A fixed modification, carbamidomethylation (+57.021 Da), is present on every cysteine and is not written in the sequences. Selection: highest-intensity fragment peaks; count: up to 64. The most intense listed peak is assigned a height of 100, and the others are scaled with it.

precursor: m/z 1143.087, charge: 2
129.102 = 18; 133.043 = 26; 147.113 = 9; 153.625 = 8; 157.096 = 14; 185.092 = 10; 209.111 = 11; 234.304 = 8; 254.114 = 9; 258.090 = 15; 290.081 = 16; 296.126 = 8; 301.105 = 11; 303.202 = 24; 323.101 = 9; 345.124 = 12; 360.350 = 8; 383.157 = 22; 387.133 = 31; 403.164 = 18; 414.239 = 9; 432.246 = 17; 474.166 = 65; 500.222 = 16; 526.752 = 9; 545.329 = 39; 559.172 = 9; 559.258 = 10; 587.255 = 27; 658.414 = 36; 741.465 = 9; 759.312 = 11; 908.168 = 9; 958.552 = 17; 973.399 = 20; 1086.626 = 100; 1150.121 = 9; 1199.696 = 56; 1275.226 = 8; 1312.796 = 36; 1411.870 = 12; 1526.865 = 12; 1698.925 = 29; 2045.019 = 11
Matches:
#1 SPCEIGDDVLIGANSVILEGVK	very high
Mods: only the fixed ones
Chemical formula: C98H165N25O35S
Matched intensity: 82%
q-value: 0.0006
Annotated peaks: {"y1-H2O": 129.102, "imm C(cam)": 133.043, "y1": 147.113, "a2": 157.096, "b2": 185.092, "internal PC": 258.090, "internal CE": 290.081, "y3": 303.202, "b3": 345.124, "internal PCE": 387.133, "internal CEI": 403.164, "y4-H2O": 414.239, "y4": 432.246, "b4": 474.166, "internal PCEI": 500.222, "y5": 545.329, "a5": 559.258, "b5": 587.255, "y6": 658.414, "b7": 759.312, "y9": 958.552, "b9": 973.399, "y11": 1086.626, "y12": 1199.696, "y13": 1312.796, "y14": 1411.870, "y15": 1526.865, "y17": 1698.925}

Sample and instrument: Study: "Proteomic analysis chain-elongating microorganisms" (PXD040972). The sample: organism: Clostridium kluyveri-dominated enrichment culture; material: cell pellet; medium: mineral medium. Proteins were digested with trypsin. Measured on Q Exactive (HCD).